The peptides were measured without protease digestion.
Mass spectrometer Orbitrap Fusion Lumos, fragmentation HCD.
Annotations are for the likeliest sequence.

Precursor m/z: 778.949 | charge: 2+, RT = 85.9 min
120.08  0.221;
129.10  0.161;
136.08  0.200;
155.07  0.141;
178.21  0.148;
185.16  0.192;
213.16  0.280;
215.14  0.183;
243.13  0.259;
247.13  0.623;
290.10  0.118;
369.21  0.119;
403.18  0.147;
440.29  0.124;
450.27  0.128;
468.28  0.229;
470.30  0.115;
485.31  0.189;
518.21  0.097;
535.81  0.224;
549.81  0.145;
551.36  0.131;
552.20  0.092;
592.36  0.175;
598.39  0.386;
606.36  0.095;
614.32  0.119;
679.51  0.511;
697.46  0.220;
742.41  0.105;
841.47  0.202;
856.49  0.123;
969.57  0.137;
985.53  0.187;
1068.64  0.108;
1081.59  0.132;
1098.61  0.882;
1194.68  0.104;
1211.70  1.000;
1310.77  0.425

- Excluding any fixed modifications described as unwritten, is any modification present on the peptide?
  No, nothing to report.

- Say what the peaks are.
  185.16 (internal LV-CO); 213.16 (internal LV); 215.14 (a(2)); 243.13 (b(2)); 247.13 (y(2)); 549.81 (b(11)++); 606.36 (b(12)++); 614.32 (b(6)); 742.41 (b(7)); 841.47 (b(8)); 985.53 (b(10)); 1081.59 (b(11)-NH3); 1098.61 (b(11)); 1194.68 (b(12)-NH3); 1211.70 (b(12)); 1310.77 (b(13))

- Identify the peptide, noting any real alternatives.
  1) LESNGIKVSGLLVLD: very strong

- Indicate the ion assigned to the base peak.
  The ion at m/z 1211.70 is b(12), corresponding to the first 12 residues (LESNGIKVSGLL), charge 1+.

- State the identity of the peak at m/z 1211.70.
  The peak at m/z 1211.70 is b(12): the first 12 residues (LESNGIKVSGLL), charge 1+.